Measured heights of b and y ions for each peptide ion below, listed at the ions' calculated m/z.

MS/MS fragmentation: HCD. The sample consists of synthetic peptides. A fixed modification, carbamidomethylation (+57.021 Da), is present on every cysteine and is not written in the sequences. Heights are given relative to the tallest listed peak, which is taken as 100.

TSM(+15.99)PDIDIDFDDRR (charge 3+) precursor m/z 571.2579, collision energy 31
166.114 5 y2^2
175.119 11 y1
189.087 6 b2
223.627 4 y3^2
331.220 11 y2
336.122 2 b3
354.675 11 y5^2
446.247 3 y3
468.730 14 y7^2
526.244 5 y8^2
582.786 23 y9^2
640.299 9 y10^2
688.826 100 y11^2
708.342 3 y5
762.343 10 y12^2
805.859 2 y13^2
936.453 1 y7

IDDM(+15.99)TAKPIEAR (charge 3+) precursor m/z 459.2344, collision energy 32
175.119 9 y1
229.118 5 b2
246.156 37 y2
293.171 7 y5^2
344.145 2 b3
357.219 3 y6^2
375.199 8 y3
392.737 1 y7^2
443.261 5 y8^2
488.283 7 y4
516.779 9 y9^2
565.774 2 b10^2
574.292 12 y10^2
585.336 100 y5
631.806 34 y11^2
713.430 21 y6
784.468 16 y7
885.515 11 y8

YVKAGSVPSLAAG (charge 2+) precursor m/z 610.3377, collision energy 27
147.076 63 y2
218.114 42 y3
263.139 35 b2
331.198 9 y4
353.200 1 b7^2
391.234 6 b3
401.727 9 b8^2
445.243 33 b9^2
462.271 7 b4
501.785 60 b10^2
515.282 100 y6
519.293 8 b5
528.806 13 y12^2
537.303 74 b11^2
572.822 13 b12^2
606.325 8 b6
614.351 4 y7
705.393 71 b7
758.404 2 y9
802.446 2 b8
829.441 3 y10
889.478 38 b9
957.536 20 y11
1002.562 27 b10
1056.605 2 y12
1073.599 24 b11

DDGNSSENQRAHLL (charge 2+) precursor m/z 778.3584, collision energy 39
132.102 2 y1
231.061 100 b2
245.186 17 y2
288.083 35 b3
382.245 29 y3
402.126 15 b4
453.282 6 y4
489.158 13 b5
534.283 2 y9^2
609.383 22 y5
656.269 7 b12^2
737.442 18 y6
851.485 43 y7
980.527 27 y8
1067.559 43 y9
1103.435 18 b10
1154.591 34 y10
1174.472 15 b11
1325.656 2 y12

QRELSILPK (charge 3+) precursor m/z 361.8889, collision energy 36
147.113 31 y1
207.608 2 b3^2
244.166 100 y2
285.167 16 b2
357.250 16 y3
414.210 25 b3
470.334 2 y4
527.294 9 b4
557.366 2 y5
614.326 11 b5
727.410 2 b6

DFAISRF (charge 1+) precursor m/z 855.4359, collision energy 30
263.103 17 b2
322.187 7 y2
334.140 61 b3
409.219 6 y3
447.224 13 b4
593.341 16 y5
690.357 13 b6
740.409 100 y6

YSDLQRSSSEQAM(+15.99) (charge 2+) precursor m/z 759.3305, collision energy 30
166.053 100 y1
237.090 94 y2
251.103 8 b2
365.149 15 y3
366.130 32 b3
577.260 8 b10^2
641.289 14 b11^2
676.807 13 b12^2
763.373 10 b6
911.389 15 y8
937.437 18 b8
1024.469 18 b9
1153.512 50 b10
1281.571 55 b11
1352.608 33 b12

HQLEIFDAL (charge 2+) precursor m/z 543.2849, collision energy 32
132.102 55 y1
203.139 35 y2
266.125 41 b2
379.209 15 b3
508.251 63 b4
621.336 100 b5
768.404 17 b6
883.431 84 b7
954.468 19 b8

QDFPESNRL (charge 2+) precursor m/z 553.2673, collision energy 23
132.102 2 y1
244.093 28 b2
358.190 93 y6^2
391.161 32 b3
402.246 4 y3
431.725 21 y7^2
487.720 4 b8^2
488.214 11 b4
489.278 17 y4
617.257 1 b5
618.321 14 y5
715.373 100 y6
862.442 30 y7
977.469 5 y8

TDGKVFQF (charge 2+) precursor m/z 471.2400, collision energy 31
166.086 100 y1
217.082 50 b2
274.103 3 b3
294.145 11 y2
324.671 2 b6^2
402.198 13 b4
441.213 10 y3
501.267 26 b5
540.282 3 y4
648.335 23 b6
725.398 42 y6
776.394 9 b7
840.425 19 y7

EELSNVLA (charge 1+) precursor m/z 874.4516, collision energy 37
203.139 5 y2
259.092 100 b2
372.177 26 b3
459.209 7 b4
573.251 5 b5
672.320 10 b6

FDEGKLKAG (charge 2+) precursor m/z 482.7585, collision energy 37
147.076 40 y2
263.103 100 b2
275.171 66 y3
287.190 7 y6^2
351.711 7 y7^2
388.255 32 y4
392.145 7 b3
409.224 15 y8^2
409.724 6 b7^2
445.243 3 b8^2
449.167 3 b4
516.350 10 y5
573.372 52 y6
577.262 4 b5
690.346 11 b6
702.414 41 y7
817.441 48 y8
818.441 19 b7

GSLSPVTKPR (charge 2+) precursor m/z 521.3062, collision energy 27
145.061 3 b2
175.119 1 y1
258.145 11 b3
272.172 6 y2
345.177 26 b4
349.221 55 y6^2
392.737 41 y7^2
400.267 4 y3
442.230 2 b5
449.279 15 y8^2
492.795 4 y9^2
501.314 11 y4
541.298 2 b6
600.383 6 y5
697.436 100 y6
784.468 27 y7
897.552 3 y8